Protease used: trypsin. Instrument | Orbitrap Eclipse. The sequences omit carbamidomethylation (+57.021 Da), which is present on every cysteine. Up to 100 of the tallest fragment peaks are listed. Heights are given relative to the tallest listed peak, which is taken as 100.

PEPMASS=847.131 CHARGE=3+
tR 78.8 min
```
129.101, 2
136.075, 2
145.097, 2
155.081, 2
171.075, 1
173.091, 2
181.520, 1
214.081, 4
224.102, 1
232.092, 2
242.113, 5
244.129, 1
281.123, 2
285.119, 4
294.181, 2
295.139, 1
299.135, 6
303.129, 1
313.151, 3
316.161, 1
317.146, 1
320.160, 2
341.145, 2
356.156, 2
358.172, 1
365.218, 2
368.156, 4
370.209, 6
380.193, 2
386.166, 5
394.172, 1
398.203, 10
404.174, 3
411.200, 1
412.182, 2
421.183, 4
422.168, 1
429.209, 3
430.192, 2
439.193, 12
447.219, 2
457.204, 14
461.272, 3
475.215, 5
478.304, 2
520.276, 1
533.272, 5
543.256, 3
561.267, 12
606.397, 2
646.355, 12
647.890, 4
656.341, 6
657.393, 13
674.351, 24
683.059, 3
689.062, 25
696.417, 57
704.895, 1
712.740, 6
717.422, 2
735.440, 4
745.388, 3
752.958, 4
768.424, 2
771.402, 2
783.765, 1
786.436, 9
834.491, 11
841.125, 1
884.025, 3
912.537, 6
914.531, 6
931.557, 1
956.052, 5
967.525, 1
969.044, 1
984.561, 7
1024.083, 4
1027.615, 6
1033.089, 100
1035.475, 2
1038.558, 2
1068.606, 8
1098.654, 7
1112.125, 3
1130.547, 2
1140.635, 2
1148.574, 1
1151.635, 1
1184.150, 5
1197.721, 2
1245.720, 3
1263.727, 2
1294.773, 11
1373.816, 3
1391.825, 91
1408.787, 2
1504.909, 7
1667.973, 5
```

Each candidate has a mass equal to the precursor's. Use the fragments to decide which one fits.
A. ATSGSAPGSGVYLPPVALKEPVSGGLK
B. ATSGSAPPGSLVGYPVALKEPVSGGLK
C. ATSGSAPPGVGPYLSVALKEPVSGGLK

A.

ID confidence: near certain
Ion assignments:
129.101	y(1)-H2O
136.075	imm Y
145.097	a(2)
155.081	b(2)-H2O
173.091	b(2)
214.081	int SGS-H2O
232.092	int SGS
242.113	b(3)-H2O
244.129	int SGV
294.181	int PPV
299.135	b(4)-H2O
303.129	int SGSA
313.151	int GSAP
317.146	b(4)
320.160	int GVY
365.218	int PPVA
386.166	b(5)-H2O
398.203	int PGSGV
404.174	b(5)
447.219	a(6)
457.204	b(6)-H2O
461.272	y(5)
475.215	b(6)
478.304	int PPVAL
561.267	int PGSGVY
606.397	int PPVALK
647.890	y(13)++
657.393	y(7)
696.417	y(14)++
752.958	y(15)++
768.424	y(8)-H2O
786.436	y(8)
834.491	y(16)++
841.125	p-H2O+++
884.025	y(17)++
912.537	y(18)++
914.531	y(9)
956.052	y(19)++
984.561	y(20)++
1024.083	y(21)-H2O++
1027.615	y(10)
1033.089	y(21)++
1035.475	b(12)
1068.606	y(22)++
1098.654	y(11)
1112.125	y(23)++
1130.547	b(13)-H2O
1140.635	y(24)++
1184.150	y(25)++
1197.721	y(12)
1294.773	y(13)
1373.816	y(14)-H2O
1391.825	y(14)
1504.909	y(15)
1667.973	y(16)